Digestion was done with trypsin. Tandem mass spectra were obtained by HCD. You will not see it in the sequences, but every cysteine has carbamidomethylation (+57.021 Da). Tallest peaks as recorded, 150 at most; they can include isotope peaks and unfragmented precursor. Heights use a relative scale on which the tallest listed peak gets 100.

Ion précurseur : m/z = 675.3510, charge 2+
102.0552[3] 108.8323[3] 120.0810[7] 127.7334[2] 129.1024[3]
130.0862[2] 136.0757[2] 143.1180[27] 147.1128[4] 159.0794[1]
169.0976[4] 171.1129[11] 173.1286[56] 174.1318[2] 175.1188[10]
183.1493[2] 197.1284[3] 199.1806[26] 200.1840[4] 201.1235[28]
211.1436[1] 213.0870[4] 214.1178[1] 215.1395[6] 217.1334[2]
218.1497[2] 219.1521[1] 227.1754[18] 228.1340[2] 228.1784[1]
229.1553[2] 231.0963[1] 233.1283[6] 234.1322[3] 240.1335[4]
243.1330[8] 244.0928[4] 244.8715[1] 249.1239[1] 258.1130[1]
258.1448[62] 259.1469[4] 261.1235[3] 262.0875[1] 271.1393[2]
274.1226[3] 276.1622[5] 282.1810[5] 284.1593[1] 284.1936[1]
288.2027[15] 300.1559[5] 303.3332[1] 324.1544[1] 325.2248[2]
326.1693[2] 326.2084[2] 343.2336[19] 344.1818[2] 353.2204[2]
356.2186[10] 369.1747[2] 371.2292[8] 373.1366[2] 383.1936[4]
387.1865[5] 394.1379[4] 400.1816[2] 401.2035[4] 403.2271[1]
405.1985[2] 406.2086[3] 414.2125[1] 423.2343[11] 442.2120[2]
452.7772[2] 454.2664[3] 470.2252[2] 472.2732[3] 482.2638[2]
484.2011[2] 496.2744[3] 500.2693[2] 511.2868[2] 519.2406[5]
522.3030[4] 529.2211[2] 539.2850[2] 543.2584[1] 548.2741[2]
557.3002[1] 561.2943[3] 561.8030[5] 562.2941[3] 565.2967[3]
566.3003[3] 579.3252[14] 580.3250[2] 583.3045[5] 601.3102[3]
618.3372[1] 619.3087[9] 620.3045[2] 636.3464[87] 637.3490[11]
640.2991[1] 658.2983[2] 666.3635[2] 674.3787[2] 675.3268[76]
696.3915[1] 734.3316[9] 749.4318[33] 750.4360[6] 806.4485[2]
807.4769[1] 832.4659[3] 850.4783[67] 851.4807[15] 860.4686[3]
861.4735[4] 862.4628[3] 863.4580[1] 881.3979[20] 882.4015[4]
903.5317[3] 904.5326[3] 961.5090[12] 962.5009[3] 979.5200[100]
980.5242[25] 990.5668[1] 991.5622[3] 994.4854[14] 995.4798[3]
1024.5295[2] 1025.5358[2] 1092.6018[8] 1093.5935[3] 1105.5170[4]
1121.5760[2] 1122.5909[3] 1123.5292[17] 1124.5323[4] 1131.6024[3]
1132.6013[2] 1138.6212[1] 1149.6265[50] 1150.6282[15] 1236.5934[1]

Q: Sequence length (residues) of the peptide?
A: Length: 11 residues.

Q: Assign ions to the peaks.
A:
175.1188  y1
288.2027  y2
403.2271  y3
619.3087  y5
734.3316  y6
881.3979  y7
994.4854  y8
1123.5292  y9
227.1754  b2
356.2186  b3
1105.5170  y9-H2O
199.1806  a2
102.0552  immonium E
120.0810  immonium F
200.1840  a2 isotope
228.1784  b2 isotope
882.4015  y7 isotope
1124.5323  y9 isotope

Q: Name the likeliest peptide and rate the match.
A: LLELFDSEDIR
Confidence: 99%
Other contenders: nothing close